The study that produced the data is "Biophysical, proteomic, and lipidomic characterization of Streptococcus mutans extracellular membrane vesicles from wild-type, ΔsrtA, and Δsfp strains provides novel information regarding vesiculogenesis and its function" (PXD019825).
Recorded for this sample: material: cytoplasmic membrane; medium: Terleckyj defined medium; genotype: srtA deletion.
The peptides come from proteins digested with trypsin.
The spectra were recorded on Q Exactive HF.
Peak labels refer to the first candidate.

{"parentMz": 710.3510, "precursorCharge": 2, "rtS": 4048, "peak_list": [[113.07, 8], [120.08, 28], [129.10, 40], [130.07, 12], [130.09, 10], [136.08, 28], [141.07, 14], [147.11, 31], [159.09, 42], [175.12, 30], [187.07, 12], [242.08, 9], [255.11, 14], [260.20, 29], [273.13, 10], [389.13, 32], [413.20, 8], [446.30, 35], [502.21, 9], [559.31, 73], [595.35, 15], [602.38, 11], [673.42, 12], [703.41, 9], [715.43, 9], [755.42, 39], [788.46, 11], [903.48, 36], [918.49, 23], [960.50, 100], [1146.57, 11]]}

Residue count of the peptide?
The peptide is 13 residues long.

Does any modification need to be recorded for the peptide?
None.

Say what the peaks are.
y1 +K: 147.11
y2 +L: 260.20
y5 +PSD: 559.31
y7 +PV: 755.42
y8 +Y: 918.49
b4: 389.13
b5 +I: 502.21
y1-H2O: 129.10
y1-NH3: 130.09
b3-H2O: 242.08
Y immonium: 136.08

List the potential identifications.
* DSGEIYPVPSDLK [confident, 99%]

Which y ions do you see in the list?
y1, y2, y5, y7 and y8.